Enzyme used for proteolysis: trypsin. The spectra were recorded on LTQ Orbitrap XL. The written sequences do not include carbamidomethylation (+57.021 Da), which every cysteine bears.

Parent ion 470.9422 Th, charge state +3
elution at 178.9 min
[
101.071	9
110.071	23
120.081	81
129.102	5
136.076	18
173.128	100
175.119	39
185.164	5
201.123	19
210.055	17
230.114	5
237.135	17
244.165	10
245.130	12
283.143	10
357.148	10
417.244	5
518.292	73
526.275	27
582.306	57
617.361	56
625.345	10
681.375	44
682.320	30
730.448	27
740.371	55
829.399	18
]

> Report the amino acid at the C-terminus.
It is arginine (R).

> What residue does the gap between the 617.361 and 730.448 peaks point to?
The separation is 113.087, consistent with leucine or isoleucine (L/I) at residue mass 113.084.

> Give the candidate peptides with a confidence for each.
HVTMLVLVTLER (confidence 0.99)

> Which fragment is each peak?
{"y1": 175.12, "y3": 417.24, "y4": 518.29, "y5": 617.36, "y6": 730.45, "b2": 237.14, "b5": 582.31, "b6": 681.38, "int VT-CO": 173.13, "int VT": 201.12, "int ML": 245.13, "immonium H": 110.07}

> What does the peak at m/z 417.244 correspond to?
The peak at m/z 417.244 is y3: the last 3 residues (LER), charge 1+.

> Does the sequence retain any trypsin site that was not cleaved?
No site was missed.